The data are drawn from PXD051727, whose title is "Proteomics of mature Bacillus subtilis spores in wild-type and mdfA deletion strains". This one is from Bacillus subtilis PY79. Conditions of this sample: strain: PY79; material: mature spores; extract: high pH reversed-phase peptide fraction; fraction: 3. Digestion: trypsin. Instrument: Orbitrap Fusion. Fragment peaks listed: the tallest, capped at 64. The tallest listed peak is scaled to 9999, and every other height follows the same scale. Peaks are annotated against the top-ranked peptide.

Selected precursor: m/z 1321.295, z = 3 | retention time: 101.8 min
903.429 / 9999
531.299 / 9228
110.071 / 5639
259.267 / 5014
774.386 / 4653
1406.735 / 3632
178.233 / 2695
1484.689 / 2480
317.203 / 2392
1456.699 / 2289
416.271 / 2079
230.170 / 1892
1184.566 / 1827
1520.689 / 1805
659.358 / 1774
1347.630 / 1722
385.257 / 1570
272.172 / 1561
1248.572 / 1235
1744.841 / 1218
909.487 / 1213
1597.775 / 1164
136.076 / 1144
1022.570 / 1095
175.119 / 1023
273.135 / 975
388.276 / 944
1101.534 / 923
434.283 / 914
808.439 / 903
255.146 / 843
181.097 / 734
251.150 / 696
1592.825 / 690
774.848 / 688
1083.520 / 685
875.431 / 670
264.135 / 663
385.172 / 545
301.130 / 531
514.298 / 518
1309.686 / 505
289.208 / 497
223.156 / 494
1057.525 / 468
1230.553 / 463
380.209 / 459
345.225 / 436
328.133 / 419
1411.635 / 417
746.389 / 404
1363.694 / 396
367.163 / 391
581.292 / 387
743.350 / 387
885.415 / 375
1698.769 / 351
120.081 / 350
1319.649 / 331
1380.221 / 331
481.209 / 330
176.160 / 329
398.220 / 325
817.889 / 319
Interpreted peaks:
175.119,y1
272.172,y2
385.257,y3
514.298,y4
808.439,y6
909.487,y7
1022.570,y8
1309.686,y11
1406.735,y12
317.203,b1
416.271,b2
255.146,y2-NH3
885.415,b6-NH3
1083.520,b8-NH3
1230.553,b9-NH3
289.208,a1
388.276,a2
385.172,internal PGTE
398.220,internal HLF
110.071,immonium H
120.081,immonium F
136.076,immonium Y
230.170,intact tag
Call: [TMT6plex]-SVNQDEPTM[Oxidation]YHLFYGDEVANPGTELTFFEIPR, probability 90%
Modifications: a TMT 6/10/11-plex tag on the N-terminus and oxidation on M9; Formula: C176[13C]4H262N41[15N]O57S; Share of listed intensity explained: 33%; Protein match: Putative ring-cleaving dioxygenase MhqA (mhqA, O34689); Position in protein: 35-66; Species: Bacillus subtilis; Neutral mass: 3960.863 Da; Order not shown by the fragments: N3-N20, G22-E24